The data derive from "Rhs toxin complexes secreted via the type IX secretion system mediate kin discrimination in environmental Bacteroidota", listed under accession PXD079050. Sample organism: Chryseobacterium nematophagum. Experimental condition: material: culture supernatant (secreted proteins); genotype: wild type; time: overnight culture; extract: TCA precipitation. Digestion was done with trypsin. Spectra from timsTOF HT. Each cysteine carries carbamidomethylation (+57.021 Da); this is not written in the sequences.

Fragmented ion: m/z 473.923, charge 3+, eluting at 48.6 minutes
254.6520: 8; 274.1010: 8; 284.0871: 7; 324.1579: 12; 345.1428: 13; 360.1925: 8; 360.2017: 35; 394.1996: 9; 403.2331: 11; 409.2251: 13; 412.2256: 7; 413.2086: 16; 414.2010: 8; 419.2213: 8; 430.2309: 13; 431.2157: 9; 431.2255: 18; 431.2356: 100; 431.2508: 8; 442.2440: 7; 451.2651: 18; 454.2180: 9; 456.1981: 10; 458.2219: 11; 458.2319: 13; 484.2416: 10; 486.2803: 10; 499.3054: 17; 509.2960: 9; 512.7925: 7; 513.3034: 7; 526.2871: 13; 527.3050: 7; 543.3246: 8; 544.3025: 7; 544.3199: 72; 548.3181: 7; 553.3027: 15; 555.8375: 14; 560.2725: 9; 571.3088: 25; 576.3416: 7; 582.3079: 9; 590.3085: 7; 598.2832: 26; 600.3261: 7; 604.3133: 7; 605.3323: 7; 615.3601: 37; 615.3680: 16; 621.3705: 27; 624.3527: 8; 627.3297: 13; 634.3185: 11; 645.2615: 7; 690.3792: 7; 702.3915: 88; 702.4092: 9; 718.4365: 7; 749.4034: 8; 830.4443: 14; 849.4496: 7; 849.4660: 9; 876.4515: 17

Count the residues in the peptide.
14 residues in total.

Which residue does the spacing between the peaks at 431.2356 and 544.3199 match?
The gap is 113.0843, which matches leucine or isoleucine (L/I), residue mass 113.0841.

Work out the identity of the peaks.
360.2017 y3 +ANR | 431.2356 y4 +A | 544.3199 y5 +I | 615.3601 y6 +A | 702.3915 y7 +S | 849.4496 y8 +F | 458.2219 b5 | 571.3088 b6 +L | 876.4515 b9 +FSA | 553.3027 b6-H2O | 430.2309 a5 | 274.1010 TGD internal | 345.1428 TGDA internal

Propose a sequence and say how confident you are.
  LTGDALFSAIAANR, 99%

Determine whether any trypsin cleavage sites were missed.
No, none.

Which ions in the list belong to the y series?
y3, y4, y5, y6, y7 and y8.